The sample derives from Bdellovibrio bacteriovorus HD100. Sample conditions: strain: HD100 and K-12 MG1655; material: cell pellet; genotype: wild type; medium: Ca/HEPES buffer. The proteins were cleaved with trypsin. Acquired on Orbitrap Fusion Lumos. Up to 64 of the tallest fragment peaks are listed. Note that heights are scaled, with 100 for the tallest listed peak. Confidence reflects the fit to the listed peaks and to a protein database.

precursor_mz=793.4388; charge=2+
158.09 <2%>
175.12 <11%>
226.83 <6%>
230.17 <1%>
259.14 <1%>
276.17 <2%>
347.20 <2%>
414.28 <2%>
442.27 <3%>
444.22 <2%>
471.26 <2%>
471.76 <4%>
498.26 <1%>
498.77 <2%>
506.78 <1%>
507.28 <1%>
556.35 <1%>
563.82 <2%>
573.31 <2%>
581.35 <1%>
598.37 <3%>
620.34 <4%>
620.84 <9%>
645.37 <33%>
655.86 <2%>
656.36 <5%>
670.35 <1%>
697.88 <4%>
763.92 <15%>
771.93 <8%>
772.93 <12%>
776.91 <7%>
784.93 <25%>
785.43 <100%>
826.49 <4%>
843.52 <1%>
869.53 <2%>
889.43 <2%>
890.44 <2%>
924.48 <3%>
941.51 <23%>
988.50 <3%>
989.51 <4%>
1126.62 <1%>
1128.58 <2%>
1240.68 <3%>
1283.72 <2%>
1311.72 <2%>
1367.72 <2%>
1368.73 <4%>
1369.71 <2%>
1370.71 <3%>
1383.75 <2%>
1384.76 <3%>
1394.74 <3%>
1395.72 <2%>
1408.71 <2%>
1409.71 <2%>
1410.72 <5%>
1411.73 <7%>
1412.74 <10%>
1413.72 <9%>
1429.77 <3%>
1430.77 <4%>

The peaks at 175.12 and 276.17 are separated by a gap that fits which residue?
gap=101.05; residue=threonine (T); residue mass=101.05

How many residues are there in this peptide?
A total of 11 residues.

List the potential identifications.
(tmtpro)-HRVEDALNATR, 0.99

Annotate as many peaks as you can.
* 158.09 = y1-NH3
* 175.12 = y1
* 259.14 = y2-NH3
* 276.17 = y2
* 347.20 = y3
* 414.28 = a1
* 442.27 = b1
* 444.22 = y4-NH3
* 471.26 = b5++
* 498.26 = b6-NH3++
* 498.77 = b6-NH3++ isotope
* 506.78 = b6++
* 507.28 = b6++ isotope
* 581.35 = b2-NH3
* 598.37 = b2
* 620.34 = b8++
* 645.37 = y6
* 655.86 = b9++
* 784.93 = parent-NH3++
* 826.49 = b4
* 889.43 = y8
* 890.44 = y8 isotope
* 924.48 = b5-NH3
* 941.51 = b5
* 988.50 = y9
* 1394.74 = b10-NH3

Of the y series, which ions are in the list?
y1, y2, y3, y6, y8 and y9.